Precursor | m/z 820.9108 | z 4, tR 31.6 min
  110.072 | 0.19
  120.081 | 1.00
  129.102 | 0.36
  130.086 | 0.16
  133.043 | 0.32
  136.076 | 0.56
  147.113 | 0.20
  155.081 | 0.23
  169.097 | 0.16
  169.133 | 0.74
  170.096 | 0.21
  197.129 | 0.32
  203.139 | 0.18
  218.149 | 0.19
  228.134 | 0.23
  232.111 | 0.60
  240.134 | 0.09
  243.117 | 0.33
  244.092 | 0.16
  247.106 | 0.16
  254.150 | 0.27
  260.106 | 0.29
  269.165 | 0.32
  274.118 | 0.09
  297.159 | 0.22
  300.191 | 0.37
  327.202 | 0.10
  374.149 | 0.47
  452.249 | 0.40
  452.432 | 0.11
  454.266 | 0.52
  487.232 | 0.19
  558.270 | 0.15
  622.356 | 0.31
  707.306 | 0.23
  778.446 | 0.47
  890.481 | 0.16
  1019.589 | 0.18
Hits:
#1 C(cam)VNLAPGFRC(cam)DAC(cam)PVGFSGPVLQGVGISFAK (fairly high, 90%)
Modified residues: carbamidomethylation on C1, carbamidomethylation on C10 and carbamidomethylation on C13
Precursor mass error: +4.6 ppm
Cleavages seen: 10 of 30
From protein: Thrombospondin-4 (THBS4, F7E0P3)
Species: Equus caballus
Observed mass: 3279.614 Da
Residues the ladder does not order: C1-V2, P6-V21, L22-Q23, G24-V25, G26-I27, S28-F29
Matched peaks: F immonium = 120.081, y1-H2O = 129.102, y1-NH3 = 130.086, a1 = 133.043, y1 = 147.113, internal PG = 155.081, internal AP = 169.097, internal PV-CO = 169.133, internal PV = 197.129, y2 = 218.149, internal NL = 228.134, a2 = 232.111, internal PVG = 254.150, b2 = 260.106, internal VNL = 327.202, b3 = 374.149, y4 = 452.249, b4 = 487.232, b5 = 558.270, y6 = 622.356, y8 = 778.446, y10 = 1019.589

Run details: Species of origin: Equus caballus. Conditions of this sample: material: synovial fluid; extract: ProteoMiner depleted. Proteolysis: trypsin. Spectrometer: Q Exactive.